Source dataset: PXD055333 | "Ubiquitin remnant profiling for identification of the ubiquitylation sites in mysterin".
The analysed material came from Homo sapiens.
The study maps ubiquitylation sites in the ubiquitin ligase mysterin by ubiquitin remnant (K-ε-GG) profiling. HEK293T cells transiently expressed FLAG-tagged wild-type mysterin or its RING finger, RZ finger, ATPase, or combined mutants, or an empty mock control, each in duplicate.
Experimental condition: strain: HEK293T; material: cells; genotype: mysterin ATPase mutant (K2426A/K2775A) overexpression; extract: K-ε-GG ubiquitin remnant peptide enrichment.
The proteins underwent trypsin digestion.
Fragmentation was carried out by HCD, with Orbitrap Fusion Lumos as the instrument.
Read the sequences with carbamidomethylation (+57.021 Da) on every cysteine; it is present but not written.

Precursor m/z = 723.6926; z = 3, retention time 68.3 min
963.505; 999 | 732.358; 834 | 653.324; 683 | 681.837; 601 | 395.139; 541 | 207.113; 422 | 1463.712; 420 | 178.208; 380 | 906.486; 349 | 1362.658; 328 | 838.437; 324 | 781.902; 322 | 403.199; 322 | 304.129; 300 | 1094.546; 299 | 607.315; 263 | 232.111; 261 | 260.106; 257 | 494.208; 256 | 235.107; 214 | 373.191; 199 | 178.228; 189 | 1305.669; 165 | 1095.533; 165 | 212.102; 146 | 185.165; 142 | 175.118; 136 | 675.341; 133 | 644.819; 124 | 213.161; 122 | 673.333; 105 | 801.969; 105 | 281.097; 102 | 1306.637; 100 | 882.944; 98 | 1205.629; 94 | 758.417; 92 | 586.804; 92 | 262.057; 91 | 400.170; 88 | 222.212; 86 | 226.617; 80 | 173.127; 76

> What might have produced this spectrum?
AYCVLVTGPNMGGK[+114.0429]STLMR 99%

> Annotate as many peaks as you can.
| m/z | ion |
|---|---|
| 175.118 | y1+ |
| 185.165 | int VL-CO |
| 207.113 | a2+ |
| 212.102 | int PN |
| 213.161 | int VL |
| 232.111 | int CV-CO |
| 235.107 | b2+ |
| 260.106 | int CV |
| 373.191 | int CVL |
| 395.139 | b3+ |
| 494.208 | b4+ |
| 644.819 | y11-NH3++ |
| 653.324 | y11++ |
| 681.837 | y12++ |
| 732.358 | y13++ |
| 781.902 | y14++ |
| 838.437 | y15++ |
| 906.486 | y7+ |
| 963.505 | y8+ |
| 1094.546 | y9+ |
| 1362.658 | y12+ |
| 1463.712 | y13+ |

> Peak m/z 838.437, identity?
The signal at m/z 838.437 is annotated y15++: the last 15 residues (LVTGPNMGGKSTLMR), charge 2+.

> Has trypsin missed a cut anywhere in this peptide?
It has none.